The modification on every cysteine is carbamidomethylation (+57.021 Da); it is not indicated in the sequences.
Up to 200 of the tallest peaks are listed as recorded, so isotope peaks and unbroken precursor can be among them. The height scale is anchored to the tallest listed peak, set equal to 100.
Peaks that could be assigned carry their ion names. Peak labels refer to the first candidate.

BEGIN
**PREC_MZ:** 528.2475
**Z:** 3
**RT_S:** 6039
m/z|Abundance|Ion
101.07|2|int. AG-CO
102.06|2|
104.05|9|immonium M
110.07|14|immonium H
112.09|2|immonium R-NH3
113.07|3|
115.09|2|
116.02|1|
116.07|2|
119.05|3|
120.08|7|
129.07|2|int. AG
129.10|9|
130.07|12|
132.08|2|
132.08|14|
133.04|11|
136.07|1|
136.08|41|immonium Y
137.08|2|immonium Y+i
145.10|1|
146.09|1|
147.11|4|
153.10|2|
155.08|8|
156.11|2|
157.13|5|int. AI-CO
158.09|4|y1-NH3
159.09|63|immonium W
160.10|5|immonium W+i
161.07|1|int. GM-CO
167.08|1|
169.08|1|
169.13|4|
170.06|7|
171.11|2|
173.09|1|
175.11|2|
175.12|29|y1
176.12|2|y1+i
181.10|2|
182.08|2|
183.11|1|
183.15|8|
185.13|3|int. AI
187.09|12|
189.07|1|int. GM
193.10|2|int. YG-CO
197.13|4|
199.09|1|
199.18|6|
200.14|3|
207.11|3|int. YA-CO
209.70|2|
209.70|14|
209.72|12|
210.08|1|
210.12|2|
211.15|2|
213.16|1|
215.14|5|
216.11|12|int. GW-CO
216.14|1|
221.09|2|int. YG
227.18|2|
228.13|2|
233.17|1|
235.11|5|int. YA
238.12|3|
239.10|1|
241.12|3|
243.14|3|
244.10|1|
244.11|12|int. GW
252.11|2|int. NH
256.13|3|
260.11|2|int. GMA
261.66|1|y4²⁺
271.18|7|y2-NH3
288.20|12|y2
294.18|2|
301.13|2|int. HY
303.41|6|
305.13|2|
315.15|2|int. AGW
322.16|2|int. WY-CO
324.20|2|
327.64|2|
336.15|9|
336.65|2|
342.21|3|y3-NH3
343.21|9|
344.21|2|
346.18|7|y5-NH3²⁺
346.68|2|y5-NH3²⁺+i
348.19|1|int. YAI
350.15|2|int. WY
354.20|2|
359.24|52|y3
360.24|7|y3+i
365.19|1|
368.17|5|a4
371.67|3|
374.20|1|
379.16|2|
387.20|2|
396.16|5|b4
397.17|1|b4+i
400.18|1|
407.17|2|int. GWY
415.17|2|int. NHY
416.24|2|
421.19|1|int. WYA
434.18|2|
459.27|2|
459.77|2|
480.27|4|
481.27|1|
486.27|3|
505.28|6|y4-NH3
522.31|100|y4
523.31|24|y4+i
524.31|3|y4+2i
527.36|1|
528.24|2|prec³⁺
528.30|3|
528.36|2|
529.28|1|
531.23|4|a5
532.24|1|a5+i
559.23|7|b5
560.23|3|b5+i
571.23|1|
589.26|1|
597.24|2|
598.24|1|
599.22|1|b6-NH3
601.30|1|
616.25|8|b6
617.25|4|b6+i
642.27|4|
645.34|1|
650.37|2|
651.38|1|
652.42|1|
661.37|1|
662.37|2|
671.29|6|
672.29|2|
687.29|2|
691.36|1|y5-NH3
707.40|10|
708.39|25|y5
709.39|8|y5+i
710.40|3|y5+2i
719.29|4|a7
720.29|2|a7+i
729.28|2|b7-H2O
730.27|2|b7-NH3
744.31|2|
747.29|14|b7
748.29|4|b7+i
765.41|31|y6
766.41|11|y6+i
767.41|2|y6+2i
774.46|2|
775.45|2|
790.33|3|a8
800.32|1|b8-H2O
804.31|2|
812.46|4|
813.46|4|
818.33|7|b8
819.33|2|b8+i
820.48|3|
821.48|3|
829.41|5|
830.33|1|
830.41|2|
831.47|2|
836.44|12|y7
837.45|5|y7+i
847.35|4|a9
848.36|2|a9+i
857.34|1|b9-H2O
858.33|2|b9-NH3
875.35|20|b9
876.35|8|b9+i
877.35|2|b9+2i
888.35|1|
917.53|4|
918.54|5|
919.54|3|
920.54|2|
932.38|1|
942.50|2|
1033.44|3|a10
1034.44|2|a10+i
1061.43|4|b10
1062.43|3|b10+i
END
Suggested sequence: GSNHYGMAGWYAIR [near certain, 99%]
Chemical formula: C71H99N21O19S
Calculated mass: 1581.7147 Da
Share of listed intensity explained: 66%
Bond coverage: 10 of 13
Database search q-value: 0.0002
Neutral mass: 1581.721 Da
Residues whose order the peaks leave open: G1-H4

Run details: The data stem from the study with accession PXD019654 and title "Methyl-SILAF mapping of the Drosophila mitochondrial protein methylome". The sample derives from Drosophila melanogaster. Enzymatic digestion was performed using trypsin. How were the ions fragmented? By HCD.